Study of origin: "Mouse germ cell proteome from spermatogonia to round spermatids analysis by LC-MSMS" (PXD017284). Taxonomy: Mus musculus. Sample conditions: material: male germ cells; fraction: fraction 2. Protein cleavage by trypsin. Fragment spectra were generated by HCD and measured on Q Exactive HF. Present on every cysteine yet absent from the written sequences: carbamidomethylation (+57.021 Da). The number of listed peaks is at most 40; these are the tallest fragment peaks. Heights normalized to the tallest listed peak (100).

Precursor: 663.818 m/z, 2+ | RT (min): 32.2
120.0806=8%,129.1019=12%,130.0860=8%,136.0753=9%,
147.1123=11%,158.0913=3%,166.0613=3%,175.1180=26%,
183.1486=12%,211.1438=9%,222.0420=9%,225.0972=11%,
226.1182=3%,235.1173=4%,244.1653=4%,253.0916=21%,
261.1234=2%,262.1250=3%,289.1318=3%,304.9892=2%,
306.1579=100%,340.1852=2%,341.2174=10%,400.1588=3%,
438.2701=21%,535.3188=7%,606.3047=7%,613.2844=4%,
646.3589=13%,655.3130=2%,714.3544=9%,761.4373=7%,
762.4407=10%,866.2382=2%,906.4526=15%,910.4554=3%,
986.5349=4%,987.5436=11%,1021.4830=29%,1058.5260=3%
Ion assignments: y1 at 175.1180, y2 at 306.1579, y6 at 714.3544, y10 2+ at 606.3047, b2 at 253.0916, b3 at 400.1588, b5 at 613.2844, b8 at 906.4526, b9 at 1021.4830, y1-NH3 at 158.0913, y2-NH3 at 289.1318, y8-NH3 at 910.4554, a2 at 225.0972, imm(F) at 120.0806
Suggested sequence: DHFGRPPVDMR - very strong, 99%
Mods: none
Theoretical neutral mass: 1325.6299 Da
Share of listed intensity explained: 57%
Bonds covered: 7 of 10
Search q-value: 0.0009
Protein match: SR-related and CTD-associated factor 8 (Scaf8, Q6DID3)
Neutral mass: 1325.621 Da
Order not fixed by the main ion series: G4-R5, P6-V8